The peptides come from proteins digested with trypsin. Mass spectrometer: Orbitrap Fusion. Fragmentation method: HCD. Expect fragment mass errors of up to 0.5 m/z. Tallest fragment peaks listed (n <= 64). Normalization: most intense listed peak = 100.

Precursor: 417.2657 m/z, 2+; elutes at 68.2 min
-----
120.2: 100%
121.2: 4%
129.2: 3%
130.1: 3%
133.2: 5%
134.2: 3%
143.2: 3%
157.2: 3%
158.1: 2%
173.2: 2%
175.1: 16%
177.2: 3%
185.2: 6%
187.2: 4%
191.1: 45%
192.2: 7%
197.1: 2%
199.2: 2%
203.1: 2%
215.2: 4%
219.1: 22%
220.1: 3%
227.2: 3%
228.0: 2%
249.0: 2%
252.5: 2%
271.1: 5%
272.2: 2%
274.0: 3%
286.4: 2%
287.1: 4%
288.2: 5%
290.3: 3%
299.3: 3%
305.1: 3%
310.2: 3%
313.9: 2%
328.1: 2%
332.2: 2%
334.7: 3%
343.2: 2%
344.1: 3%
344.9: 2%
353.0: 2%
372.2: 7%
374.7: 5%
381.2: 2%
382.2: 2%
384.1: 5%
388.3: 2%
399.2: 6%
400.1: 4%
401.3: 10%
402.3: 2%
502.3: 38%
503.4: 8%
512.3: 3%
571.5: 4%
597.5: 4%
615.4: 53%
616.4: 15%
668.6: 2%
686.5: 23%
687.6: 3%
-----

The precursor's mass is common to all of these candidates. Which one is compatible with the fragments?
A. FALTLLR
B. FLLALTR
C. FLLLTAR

Option A: FALTLLR.

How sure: 0.99
Explained peaks: [(175.1, "y1"), (288.2, "y2"), (401.3, "y3"), (502.3, "y4"), (615.4, "y5"), (686.5, "y6"), (219.1, "b2"), (332.2, "b3"), (191.1, "a2"), (402.3, "y3 13C"), (503.4, "y4 13C"), (616.4, "y5 13C"), (687.6, "y6 13C")]